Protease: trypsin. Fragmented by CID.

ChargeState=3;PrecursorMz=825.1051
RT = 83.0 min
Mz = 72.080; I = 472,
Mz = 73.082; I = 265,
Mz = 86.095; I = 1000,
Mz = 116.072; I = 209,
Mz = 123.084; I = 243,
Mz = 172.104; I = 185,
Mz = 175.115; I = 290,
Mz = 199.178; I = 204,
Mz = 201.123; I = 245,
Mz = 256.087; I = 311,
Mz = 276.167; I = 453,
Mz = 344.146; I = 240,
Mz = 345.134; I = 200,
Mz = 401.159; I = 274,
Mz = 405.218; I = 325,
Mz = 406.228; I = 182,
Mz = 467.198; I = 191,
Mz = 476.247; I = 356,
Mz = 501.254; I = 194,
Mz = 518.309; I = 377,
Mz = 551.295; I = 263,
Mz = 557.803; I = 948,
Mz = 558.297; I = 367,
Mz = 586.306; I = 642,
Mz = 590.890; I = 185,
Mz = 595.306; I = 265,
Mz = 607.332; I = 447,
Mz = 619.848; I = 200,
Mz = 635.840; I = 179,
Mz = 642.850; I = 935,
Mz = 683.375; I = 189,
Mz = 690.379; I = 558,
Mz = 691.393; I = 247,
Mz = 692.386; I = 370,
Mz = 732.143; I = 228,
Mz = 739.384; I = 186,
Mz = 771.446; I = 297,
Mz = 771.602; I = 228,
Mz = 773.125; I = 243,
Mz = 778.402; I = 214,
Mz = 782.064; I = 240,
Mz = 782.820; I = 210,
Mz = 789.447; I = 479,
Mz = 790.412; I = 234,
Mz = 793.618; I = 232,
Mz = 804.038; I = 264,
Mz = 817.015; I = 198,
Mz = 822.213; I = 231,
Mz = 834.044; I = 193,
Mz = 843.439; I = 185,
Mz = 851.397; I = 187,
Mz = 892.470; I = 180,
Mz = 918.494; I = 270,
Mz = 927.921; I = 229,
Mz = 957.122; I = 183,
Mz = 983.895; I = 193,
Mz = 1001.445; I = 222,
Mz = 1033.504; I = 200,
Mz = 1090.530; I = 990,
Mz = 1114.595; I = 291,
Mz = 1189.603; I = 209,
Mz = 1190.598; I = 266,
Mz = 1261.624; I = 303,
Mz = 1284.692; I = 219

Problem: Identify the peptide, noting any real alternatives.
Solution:
#1 IPAHVPGVLDDVAVGDEVTIAETR (prob. 99%)

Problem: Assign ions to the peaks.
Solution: L/I immonium 86.10; y(10) 1090.53; b(11)^2 557.80; b(13)^2 642.85; y(11)-H2O^2 586.31; y(6) 690.38; y(7) 789.45; V immonium 72.08; y(2) 276.17; b(12)^2 607.33; b(5) 518.31; b(14)^2 692.39; y(4) 476.25; b(8) 771.45; b(11) 1114.60; y(8) 918.49; y(11) M+1 1190.60; y(11)^2 595.31; int. VT 201.12; int. LDD 344.15; b(13) 1284.69; b(16)^2 778.40; y(11) 1189.60; y(9) 1033.50; b(14)-H2O^2 683.38; b(18)^2 892.47

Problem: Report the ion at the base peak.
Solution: The peak at m/z 86.095 is the ion L/I immonium, which here means the immonium ion of leucine or isoleucine.

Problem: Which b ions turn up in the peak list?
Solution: b5, b8, b11, b12, b13, b14, b16 and b18.

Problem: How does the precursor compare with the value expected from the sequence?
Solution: Expected m/z 825.1026; deviation +3.0 ppm.